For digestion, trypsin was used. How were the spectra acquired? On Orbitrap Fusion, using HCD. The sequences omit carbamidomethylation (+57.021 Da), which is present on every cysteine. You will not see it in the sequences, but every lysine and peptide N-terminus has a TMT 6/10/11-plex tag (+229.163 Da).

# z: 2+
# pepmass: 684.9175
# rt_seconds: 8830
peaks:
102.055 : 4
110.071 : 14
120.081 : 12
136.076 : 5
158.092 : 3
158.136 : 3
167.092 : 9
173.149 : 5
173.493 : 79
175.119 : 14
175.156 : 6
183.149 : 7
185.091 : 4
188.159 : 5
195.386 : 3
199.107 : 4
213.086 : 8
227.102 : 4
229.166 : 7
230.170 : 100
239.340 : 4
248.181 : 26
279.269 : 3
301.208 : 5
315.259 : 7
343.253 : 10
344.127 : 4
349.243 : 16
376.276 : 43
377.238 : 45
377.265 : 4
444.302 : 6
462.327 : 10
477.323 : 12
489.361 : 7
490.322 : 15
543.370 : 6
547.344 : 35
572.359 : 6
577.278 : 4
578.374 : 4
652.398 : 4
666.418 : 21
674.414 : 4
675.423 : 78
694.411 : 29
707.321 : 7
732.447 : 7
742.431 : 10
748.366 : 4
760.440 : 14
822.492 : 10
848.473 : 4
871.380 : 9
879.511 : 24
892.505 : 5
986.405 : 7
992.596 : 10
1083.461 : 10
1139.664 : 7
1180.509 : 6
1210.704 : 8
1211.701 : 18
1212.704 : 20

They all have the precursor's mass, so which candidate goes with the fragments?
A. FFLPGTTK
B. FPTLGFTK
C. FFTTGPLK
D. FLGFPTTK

FLGFPTTK, labeled D.

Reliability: 99%
Annotation: 230.170 whole tag, 675.423 y4, 377.238 b1, 376.276 y1, 547.344 b3, 694.411 b4, 879.511 y6, 666.418 a4, 349.243 a1, 490.322 b2, 120.081 immonium F, 477.323 y2, 822.492 y5, 992.596 y7, 462.327 a2, 892.505 b6, 578.374 y3